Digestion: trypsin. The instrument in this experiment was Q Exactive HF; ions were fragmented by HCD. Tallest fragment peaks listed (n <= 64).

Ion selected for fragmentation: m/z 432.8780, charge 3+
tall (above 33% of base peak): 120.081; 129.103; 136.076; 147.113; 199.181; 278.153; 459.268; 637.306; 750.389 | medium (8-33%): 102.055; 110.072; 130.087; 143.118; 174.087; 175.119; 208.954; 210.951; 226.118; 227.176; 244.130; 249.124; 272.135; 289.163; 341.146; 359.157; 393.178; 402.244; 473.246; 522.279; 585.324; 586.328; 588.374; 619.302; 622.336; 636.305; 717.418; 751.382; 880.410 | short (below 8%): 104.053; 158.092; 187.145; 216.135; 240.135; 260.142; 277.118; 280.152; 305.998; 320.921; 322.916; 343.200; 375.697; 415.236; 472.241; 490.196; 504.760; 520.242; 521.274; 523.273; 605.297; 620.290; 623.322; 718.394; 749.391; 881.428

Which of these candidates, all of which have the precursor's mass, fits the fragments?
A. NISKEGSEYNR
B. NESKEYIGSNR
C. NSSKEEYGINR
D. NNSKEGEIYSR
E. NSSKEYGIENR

Which one? C, NSSKEEYGINR. For the b and y ions, the match counts are 2 for A, 2 for B, 8 for C, 1 for D and 5 for E.

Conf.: near certain
Annotated peaks:
* 175.119 = y(1)
* 289.163 = y(2)
* 402.244 = y(3)
* 459.268 = y(4)
* 622.336 = y(5)
* 751.382 = y(6)
* 880.410 = y(7)
* 504.760 = y(8)²⁺
* 158.092 = y(1)-NH3
* 272.135 = y(2)-NH3
* 605.297 = y(5)-NH3
* 174.087 = a(2)
* 102.055 = imm. E
* 136.076 = imm. Y